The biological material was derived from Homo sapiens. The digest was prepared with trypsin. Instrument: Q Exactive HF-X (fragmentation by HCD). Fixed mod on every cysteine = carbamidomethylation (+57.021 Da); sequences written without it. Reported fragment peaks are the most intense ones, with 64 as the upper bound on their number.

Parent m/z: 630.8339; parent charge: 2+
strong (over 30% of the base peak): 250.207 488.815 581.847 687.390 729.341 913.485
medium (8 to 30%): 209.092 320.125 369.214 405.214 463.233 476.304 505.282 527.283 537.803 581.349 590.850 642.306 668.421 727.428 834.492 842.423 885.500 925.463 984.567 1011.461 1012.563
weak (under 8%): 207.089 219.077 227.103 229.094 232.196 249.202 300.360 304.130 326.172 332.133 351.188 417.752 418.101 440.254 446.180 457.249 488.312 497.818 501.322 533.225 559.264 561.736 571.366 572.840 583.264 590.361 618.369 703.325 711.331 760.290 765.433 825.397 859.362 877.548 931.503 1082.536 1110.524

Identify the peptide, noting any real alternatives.
ADVGR[Label:13C(6)]LS[Phospho]PEVK[Label:2H(4)] (confidence 99%)

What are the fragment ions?
ion	m/z
y2	250.207
y4	476.304
y9^2	537.803
b5	505.282
b6	618.369
b9	1011.461
b10	1110.524
y2-H2O	232.196
y8-H3PO4	877.548
y9-H3PO4^2	488.815
b7-H3PO4	687.390
b9-H3PO4	913.485
b9-H3PO4^2	457.249
b10-H3PO4	1012.563
a10	1082.536
p-H3PO4^2	581.847
int(PE-H2O)	209.092
int(PE)	227.103
int(PEV)	326.172

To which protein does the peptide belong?
Tuberin (TSC2, P49815), residues 1405 to 1415.

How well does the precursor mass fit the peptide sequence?
The calculated m/z is 630.8333, so the error is +1.0 ppm.

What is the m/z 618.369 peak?
The peak at m/z 618.369 belongs to b6, i.e. the first 6 residues (ADVGRL), charge 1+.